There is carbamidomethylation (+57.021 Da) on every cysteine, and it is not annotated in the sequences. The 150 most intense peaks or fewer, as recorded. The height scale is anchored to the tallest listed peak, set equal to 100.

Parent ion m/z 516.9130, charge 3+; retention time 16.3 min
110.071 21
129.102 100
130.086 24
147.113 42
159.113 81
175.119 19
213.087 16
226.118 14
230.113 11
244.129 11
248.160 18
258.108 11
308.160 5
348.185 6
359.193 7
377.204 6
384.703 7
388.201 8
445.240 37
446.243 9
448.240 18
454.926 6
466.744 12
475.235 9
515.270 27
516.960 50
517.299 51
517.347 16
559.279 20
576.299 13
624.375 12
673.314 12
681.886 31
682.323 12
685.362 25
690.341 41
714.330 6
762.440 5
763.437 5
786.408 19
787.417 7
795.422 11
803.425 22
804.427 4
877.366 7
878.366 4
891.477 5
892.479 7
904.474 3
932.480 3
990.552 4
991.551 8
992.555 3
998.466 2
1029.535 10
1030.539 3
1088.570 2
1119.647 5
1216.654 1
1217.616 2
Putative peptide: KCVSCQNLNPSNK (prob. 99%)
Precursor mass error: -0.8 ppm
Source protein: E3 SUMO-protein ligase RanBP2 (RANBP2, P49792)
Residues: 1371-1383
Protein's organism: Homo sapiens
Measured neutral mass: 1547.717 Da
Order not shown by the fragments: K1-V3, C5-Q6, S11-N12
Ions assigned:
| m/z | ion |
|---|---|
| 147.113 | y1 +K |
| 348.185 | y3 +SN |
| 445.240 | y4 +P |
| 559.279 | y5 +N |
| 786.408 | y7 +NL |
| 388.201 | b3 +KCV |
| 475.235 | b4 +S |
| 877.366 | b7 +CQN |
| 129.102 | y1-H2O |
| 130.086 | y1-NH3 |
| 244.129 | y2-NH3 |
| 384.703 | y7-H2O^2 |
| 446.243 | y4 isotope |
| 787.417 | y7 isotope |
| 878.366 | b7 isotope |

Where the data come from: The specimen is from Homo sapiens. The proteins were cleaved with trypsin. Fragmentation method: HCD.